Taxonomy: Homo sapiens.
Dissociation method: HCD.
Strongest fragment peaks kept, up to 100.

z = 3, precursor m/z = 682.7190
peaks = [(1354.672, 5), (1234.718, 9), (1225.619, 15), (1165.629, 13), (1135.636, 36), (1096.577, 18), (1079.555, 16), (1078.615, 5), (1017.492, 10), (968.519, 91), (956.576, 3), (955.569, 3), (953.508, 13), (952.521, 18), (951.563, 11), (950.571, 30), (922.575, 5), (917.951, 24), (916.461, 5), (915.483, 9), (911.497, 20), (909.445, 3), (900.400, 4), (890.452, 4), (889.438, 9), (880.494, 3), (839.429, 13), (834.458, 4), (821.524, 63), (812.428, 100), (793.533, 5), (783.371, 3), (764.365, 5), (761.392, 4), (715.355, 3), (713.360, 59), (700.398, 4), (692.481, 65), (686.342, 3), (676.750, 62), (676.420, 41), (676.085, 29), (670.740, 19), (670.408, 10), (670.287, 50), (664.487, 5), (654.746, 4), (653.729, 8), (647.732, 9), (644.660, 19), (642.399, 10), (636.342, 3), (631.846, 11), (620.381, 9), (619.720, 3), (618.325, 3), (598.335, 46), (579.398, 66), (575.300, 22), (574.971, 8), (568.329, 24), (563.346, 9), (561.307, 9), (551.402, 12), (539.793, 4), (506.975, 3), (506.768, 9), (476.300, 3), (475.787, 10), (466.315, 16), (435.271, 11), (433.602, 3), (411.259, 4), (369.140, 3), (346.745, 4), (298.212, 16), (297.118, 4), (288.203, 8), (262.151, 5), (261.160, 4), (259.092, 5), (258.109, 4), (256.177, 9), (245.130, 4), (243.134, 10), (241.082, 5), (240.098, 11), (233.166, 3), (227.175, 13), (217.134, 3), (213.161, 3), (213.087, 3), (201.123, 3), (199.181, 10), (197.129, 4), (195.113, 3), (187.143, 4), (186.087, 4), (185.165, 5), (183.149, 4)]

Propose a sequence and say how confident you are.
RVPLLLEEQGVVDYFLR (confidence 99%)

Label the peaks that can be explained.
186.09 internal-QG, 197.13 internal-VP, 199.18 internal-LL-CO, 227.18 internal-LL, 233.17 internal-FL-CO, 240.10 internal-EQ-H2O, 241.08 internal-EE-H2O, 243.13 internal-LE, 256.18 b2, 258.11 internal-EQ, 259.09 internal-EE, 261.16 internal-FL, 288.20 y2, 346.75 b6^2, 435.27 y3, 466.32 b4, 475.79 b8^2, 539.79 y9-H2O^2, 551.40 a5, 568.33 b10^2, 579.40 b5, 598.34 y4, 664.49 a6, 692.48 b6, 713.36 y5, 793.53 a7, 812.43 y6, 821.52 b7, 911.50 y7, 922.58 a8, 950.57 b8, 968.52 y8, 1078.62 b9, 1079.56 y9-NH3, 1096.58 y9, 1135.64 b10, 1225.62 y10, 1234.72 b11, 1354.67 y11

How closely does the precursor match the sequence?
Compared with the calculated m/z (682.7176), the error amounts to +2.1 ppm.

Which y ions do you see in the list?
y2, y3, y4, y5, y6, y7, y8, y9, y10 and y11.

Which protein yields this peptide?
CTP synthase 1 (CTPS1, P17812), residues 252 to 268.